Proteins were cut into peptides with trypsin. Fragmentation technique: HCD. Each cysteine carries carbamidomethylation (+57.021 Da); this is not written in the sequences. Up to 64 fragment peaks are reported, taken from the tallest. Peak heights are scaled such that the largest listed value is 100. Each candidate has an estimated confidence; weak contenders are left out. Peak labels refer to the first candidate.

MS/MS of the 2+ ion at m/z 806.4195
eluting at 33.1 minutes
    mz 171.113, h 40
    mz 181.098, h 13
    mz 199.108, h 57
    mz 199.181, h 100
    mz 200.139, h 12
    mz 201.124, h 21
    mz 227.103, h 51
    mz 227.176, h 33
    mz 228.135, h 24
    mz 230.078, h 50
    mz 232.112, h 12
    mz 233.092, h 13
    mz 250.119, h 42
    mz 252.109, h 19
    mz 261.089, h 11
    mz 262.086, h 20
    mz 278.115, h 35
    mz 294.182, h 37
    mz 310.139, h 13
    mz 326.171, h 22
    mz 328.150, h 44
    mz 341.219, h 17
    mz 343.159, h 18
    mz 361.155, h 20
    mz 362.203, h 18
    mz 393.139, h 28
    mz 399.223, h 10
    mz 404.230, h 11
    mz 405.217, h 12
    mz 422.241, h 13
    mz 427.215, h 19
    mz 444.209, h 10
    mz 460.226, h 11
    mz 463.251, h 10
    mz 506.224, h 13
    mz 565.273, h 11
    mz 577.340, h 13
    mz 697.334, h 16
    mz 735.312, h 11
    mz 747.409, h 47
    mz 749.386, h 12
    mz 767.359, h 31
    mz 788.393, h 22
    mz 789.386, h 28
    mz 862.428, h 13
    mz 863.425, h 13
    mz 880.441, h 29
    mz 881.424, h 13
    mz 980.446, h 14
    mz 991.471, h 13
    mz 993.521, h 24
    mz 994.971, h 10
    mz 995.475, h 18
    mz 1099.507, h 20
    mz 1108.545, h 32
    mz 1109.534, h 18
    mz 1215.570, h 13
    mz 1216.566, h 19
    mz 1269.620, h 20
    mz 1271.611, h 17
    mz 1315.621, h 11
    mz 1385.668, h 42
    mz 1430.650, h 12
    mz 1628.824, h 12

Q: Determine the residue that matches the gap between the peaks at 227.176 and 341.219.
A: The gap comes to 114.043. The residue that fits is asparagine (N), residue mass 114.043.

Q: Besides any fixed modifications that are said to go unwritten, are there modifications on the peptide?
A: None.

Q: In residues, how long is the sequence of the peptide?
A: Number of residues: 13.

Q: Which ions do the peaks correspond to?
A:
767.359 → y6
880.441 → y7
993.521 → y8
1108.545 → y9
1271.611 → y10
1385.668 → y11
227.176 → b2
341.219 → b3
862.428 → y7-H2O
863.425 → y7-NH3
199.181 → a2
393.139 → internal NYD
506.224 → internal INYD

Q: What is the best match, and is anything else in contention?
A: LINYDLLEQEAYK
Estimated confidence: firm
Not ruled out: -
Probably co-isolated: TPEVTCVVVDVSHEDPEVQFK [z=3] - b2 199.108, y2 294.182, b3 328.150, y3 422.241, y6 747.409, y8 991.471, y10 1215.570